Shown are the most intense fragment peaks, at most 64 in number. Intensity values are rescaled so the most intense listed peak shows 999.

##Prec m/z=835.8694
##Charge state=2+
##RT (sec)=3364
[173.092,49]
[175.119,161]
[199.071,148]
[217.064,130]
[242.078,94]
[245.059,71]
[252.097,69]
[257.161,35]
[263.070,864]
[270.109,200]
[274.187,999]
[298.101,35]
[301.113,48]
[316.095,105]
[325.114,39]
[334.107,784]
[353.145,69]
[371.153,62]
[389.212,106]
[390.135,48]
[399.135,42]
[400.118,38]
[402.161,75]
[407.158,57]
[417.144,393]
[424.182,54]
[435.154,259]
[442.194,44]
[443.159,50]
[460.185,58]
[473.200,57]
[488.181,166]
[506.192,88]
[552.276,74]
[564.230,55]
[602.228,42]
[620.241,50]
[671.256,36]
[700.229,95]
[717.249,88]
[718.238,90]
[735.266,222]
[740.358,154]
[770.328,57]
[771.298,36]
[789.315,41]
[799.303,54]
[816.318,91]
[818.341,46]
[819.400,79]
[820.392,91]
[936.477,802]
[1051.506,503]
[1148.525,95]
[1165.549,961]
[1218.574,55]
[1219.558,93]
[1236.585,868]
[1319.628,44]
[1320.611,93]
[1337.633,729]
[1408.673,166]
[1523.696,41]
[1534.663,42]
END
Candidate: M(ox)DATANDVPSTYDVR (99%)
Chemical formula: C68H107N19O28S | Monoisotopic mass: 1669.7254 Da | Source protein: Protein disulfide-isomerase (RvY_09956-1, A0A1D1VIZ0) | Species: Ramazzottius varieornatus | Measured neutral mass: 1669.724 Da
Fragment annotation: {"173.092": "int(AT)", "175.119": "y1", "199.071": "b2-CH4SO", "245.059": "b2-H2O", "257.161": "y2-NH3", "263.070": "b2", "270.109": "b3-CH4SO", "274.187": "y2", "301.113": "int(AND)", "316.095": "b3-H2O", "334.107": "b3", "371.153": "b4-CH4SO", "389.212": "y3", "402.161": "int(TAND)", "407.158": "a4", "417.144": "b4-H2O", "435.154": "b4", "442.194": "b5-CH4SO", "488.181": "b5-H2O", "506.192": "b5", "552.276": "y4", "564.230": "int(PSTYD)", "602.228": "b6-H2O", "717.249": "b7-H2O", "718.238": "b7-NH3", "735.266": "b7", "740.358": "y6", "770.328": "b8-CH4SO", "816.318": "b8-H2O", "819.400": "y7-H2O", "936.477": "y8", "1051.506": "y9", "1148.525": "y10-NH3", "1165.549": "y10", "1218.574": "y11-H2O", "1219.558": "y11-NH3", "1236.585": "y11", "1319.628": "y12-H2O", "1320.611": "y12-NH3", "1337.633": "y12", "1408.673": "y13", "1523.696": "y14"}

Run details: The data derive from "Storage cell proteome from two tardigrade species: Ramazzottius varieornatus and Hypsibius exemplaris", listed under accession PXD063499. Species in the dataset: Ramazzottius varieornatus and Hypsibius exemplaris. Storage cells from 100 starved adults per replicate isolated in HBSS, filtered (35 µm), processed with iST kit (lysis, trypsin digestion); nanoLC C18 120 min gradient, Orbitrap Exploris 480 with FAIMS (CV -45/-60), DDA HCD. Conditions of this sample: material: storage cells; treatment: starved 48 h. Protease for the digest: trypsin. These are HCD spectra acquired on Orbitrap Exploris 480.